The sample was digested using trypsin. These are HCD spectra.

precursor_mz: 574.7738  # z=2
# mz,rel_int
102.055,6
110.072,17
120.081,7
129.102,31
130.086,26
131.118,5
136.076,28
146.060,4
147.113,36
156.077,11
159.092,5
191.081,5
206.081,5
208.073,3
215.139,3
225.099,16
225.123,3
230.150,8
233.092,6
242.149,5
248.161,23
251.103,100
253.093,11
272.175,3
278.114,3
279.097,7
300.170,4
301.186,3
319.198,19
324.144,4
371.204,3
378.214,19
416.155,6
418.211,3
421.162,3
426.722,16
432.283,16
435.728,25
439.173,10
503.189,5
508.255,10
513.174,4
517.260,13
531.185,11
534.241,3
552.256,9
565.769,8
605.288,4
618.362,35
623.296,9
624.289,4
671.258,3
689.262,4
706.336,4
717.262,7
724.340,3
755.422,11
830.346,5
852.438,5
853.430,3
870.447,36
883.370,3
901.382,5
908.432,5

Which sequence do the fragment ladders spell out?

Neutral mass 1147.533 Da (precursor m/z 574.7738, 2+).

y series, C-terminal residue first, counted from water plus a proton (19.018):
y1 147.113: +128.095 = K
y2 248.161: +101.048 = T
y3 319.198: +71.037 = A
y4 432.283: +113.085 = L/I
y5 618.362: +186.079 = W
y6 755.422: +137.060 = H
y7 870.447: +115.025 = perhaps D
The last y ion falls 278.09 short of MH+, which corresponds to possibly D + Y, or F + M, or M + M(+15.99) (order not shown)

b ladder as read from the N-terminus, with a proton (1.007) as the base:
b2 279.097: +278.090 = possibly D + Y, or F + M, or M + M(+15.99) (order not shown)
b4 531.185: +252.088 = possibly D + H (order not shown)
b5 717.262: +186.077 = W
b6 830.346: +113.084 = L/I
b7 901.382: +71.036 = A
MH+ minus water minus the last b ion: 229.15 = possibly K + T (order not shown)

These singly charged ions give only part of the sequence: <gap 278.090><gap 115.025>HWLATK. I and L are not distinguished.

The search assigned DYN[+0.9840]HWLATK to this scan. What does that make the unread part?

278.090: DY, 278.090 by calculation
115.025: N[+0.9840], 115.027 by calculation
The peptide's calculated mass is 1147.530 Da.

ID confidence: 0.99
Assigned peaks:
* 110.072 = imm. H
* 129.102 = y1-18
* 130.086 = y1-17
* 136.076 = imm. Y
* 147.113 = y1
* 159.092 = imm. W
* 225.099 = int N[+0.9840]H-28
* 230.150 = y2-18
* 248.161 = y2
* 251.103 = a2
* 253.093 = int N[+0.9840]H
* 272.175 = int WL-28
* 279.097 = b2
* 300.170 = int WL
* 301.186 = y3-18
* 319.198 = y3
* 324.144 = int HW
* 378.214 = y6^2
* 416.155 = int YN[+0.9840]H
* 426.722 = y7-18^2
* 432.283 = y4
* 435.728 = y7^2
* 439.173 = int N[+0.9840]HW
* 503.189 = a4
* 508.255 = y8-18^2
* 513.174 = b4-18
* 517.260 = y8^2
* 531.185 = b4
* 552.256 = int N[+0.9840]HWL
* 565.769 = parent-18^2
* 618.362 = y5
* 717.262 = b5
* 755.422 = y6
* 830.346 = b6
* 852.438 = y7-18
* 870.447 = y7
* 883.370 = b7-18
* 901.382 = b7